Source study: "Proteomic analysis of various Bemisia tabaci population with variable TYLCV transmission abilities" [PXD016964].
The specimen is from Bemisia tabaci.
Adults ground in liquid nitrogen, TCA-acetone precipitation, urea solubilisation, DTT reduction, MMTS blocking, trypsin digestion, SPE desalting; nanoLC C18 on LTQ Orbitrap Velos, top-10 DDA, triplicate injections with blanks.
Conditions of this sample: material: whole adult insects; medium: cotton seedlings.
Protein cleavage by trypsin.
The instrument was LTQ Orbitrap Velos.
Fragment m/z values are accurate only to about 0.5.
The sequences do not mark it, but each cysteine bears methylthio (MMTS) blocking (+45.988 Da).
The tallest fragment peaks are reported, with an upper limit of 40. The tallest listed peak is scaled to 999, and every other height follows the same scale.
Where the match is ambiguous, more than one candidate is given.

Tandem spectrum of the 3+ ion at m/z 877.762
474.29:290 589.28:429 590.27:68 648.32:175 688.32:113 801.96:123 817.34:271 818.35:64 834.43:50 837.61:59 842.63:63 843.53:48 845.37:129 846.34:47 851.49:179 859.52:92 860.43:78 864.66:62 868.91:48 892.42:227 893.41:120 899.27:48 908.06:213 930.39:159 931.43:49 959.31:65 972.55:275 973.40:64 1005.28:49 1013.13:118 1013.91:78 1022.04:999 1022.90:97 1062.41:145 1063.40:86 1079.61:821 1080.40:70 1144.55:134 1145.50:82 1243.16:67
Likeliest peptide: RDNYVPDVSALEQDVIEVDPETK - 99%
Formula: C113H179N29O43; Intensity explained: 73%; From protein: Small ribosomal subunit protein eS17 (BEMITA_LOCUS12639, A0A9P0F8M0); Position in protein: 81-103; Residues whose order the peaks leave open: R1-V5, P6-V8, S9-Q13, P20-T22
Labelled peaks: 474.29 = y4, 589.28 = y5, 688.32 = y6, 817.34 = y7, 930.39 = y8, 1144.55 = y10, 648.32 = b5, 959.31 = b8, 801.96 = b14(2+), 851.49 = b15(2+), 908.06 = b16(2+), 972.55 = b17(2+), 1022.04 = b18(2+), 1079.61 = b19(2+), 1243.16 = b22(2+), 1013.13 = b18-H2O(2+), 590.27 = y5+i, 818.35 = y7+i, 1145.50 = y10+i